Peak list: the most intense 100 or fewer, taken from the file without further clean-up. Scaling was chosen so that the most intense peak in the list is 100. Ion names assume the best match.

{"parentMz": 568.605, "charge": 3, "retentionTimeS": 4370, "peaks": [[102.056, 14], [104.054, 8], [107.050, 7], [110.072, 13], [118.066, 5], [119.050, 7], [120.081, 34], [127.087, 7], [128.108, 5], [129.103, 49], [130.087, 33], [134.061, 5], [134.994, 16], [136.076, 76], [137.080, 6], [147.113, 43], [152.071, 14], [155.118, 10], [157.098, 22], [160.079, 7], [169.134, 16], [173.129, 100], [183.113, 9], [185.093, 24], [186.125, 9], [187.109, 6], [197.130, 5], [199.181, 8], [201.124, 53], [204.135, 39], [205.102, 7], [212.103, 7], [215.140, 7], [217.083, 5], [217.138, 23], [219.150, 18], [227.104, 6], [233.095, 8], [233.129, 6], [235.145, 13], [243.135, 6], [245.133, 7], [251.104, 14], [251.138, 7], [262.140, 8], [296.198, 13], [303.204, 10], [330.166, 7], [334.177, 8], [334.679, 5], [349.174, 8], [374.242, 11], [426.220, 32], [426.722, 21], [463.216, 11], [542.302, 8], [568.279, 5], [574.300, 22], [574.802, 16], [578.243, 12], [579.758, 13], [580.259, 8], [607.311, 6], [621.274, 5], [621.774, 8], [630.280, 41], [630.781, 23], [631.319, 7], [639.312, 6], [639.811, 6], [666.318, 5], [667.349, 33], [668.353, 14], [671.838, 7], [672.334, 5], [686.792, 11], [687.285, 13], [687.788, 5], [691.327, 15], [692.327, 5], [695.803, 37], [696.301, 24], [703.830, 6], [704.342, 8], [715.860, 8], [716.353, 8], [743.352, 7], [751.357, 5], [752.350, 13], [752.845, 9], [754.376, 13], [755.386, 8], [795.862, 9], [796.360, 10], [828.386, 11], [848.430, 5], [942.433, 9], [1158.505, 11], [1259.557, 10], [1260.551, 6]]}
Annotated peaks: 173.129 is a(2) | 201.124 is b(2) | 129.103 is y(1)-H2O | 147.113 is y(1) | 630.280 is y(11)^2 | 695.803 is y(12)^2 | 130.087 is y(1)-NH3 | 696.301 is y(12)^2+i | 630.781 is y(11)^2+i | 691.327 is y(6) | 102.056 is E immonium | 687.285 is y(12)-NH3^2 | 296.198 is b(3)-H2O | 752.350 is y(13)^2 | 110.072 is H immonium | 579.758 is y(10)^2 | 578.243 is y(5) | 686.792 is y(12)-H2O^2 | 1158.505 is y(10) | 828.386 is y(7) | 463.216 is y(4) | 796.360 is y(14)^2+i | 1259.557 is y(11) | 752.845 is y(13)^2+i | 795.862 is y(14)^2 | 183.113 is b(2)-H2O | 942.433 is y(8) | 104.054 is M immonium | 349.174 is y(3) | 621.774 is y(11)-NH3^2 | 580.259 is y(10)^2+i | 262.140 is y(2) | 1260.551 is y(11)+i | 621.274 is y(11)-H2O^2 | 692.327 is y(6)+i | 687.788 is y(12)-NH3^2+i
Candidates:
1. LSIMTSENHLN(deam)NSDK - high
2. LSIMTSENHLNN(deam)SDK - very low
Modifications: deamidation on N11; Monoisotopic mass: 1702.7832 Da; Source protein: Fermitin family homolog 2 (FERMT2, Q96AC1); Protein positions: 327-341; Neutral mass: 1702.793 Da; Order not shown by the fragments: S6-E7

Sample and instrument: The sample comes from Homo sapiens. The proteins underwent trypsin digestion. Ion dissociation was performed by HCD.